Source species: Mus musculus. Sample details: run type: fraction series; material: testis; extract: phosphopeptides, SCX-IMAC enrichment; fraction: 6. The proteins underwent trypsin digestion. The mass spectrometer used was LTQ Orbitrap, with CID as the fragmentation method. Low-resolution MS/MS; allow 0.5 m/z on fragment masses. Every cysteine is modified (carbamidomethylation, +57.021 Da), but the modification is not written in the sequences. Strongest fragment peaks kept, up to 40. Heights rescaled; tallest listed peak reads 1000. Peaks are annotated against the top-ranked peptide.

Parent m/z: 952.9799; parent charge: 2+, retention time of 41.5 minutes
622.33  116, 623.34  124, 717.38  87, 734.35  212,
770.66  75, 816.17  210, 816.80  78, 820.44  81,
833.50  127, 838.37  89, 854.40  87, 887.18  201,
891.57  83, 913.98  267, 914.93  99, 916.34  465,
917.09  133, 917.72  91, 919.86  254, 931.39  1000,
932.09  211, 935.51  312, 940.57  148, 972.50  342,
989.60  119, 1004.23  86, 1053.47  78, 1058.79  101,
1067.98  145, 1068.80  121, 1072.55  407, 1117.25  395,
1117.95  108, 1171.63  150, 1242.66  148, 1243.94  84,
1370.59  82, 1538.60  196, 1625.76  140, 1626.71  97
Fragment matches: b8 at 734.35, b9 at 833.50, y8 at 916.34, b11 at 989.60, y10 at 1072.55, y11 at 1171.63, y12 at 1242.66, y14 at 1370.59, y16 at 1538.60, y17 at 1625.76, y17 M+1 at 1626.71
Candidate: [Carbamyl]-HVSPAGAAVGVPLSEDEAR
Certainty: 0.40
Alternative assignments: nothing close
Measured neutral mass: 1903.945 Da